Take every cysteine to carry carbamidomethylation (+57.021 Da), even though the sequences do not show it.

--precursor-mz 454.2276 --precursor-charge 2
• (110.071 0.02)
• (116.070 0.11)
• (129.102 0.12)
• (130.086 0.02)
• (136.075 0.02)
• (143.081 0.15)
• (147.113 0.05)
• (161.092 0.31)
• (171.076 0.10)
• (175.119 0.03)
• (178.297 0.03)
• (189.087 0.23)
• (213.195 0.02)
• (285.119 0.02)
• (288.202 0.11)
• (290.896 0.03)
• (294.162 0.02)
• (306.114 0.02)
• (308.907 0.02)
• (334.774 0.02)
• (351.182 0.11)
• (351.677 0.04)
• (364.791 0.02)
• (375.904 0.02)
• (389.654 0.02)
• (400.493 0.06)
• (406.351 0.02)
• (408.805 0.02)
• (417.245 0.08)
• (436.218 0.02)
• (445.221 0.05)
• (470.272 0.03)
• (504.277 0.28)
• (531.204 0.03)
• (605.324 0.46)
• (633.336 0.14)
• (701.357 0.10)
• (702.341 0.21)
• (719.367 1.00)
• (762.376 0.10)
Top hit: STNTSELR
Conf.: 99%
Modifications: none; Formula: C35H62N12O16; Theoretical neutral mass: 906.4407 Da; Share of listed intensity explained: 74%; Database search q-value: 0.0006; Measured neutral mass: 906.441 Da; Residues the ladder does not order: S1-T2
Fragment assignments:
161.09	a2+
171.08	b2-H2O+
175.12	y1+
189.09	b2+
285.12	b3-H2O+
288.20	y2+
294.16	y5-H2O++
351.18	y6-H2O++
351.68	y6-NH3++
417.25	y3+
445.22	parent-H2O++
504.28	y4+
605.32	y5+
701.36	y6-H2O+
702.34	y6-NH3+
719.37	y6+

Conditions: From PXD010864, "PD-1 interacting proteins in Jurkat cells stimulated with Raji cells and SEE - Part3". Source species: Homo sapiens. Conditions of this sample: strain: Jurkat T cells with Raji B cells; material: cell lysate; extract: Strep-Tactin affinity purification of PD-1 complexes. The peptides come from proteins digested with trypsin. Instrument used: Orbitrap Fusion Lumos. These are deconvoluted peaks, so an ion of higher charge, the precursor included, can appear at its 1+ m/z.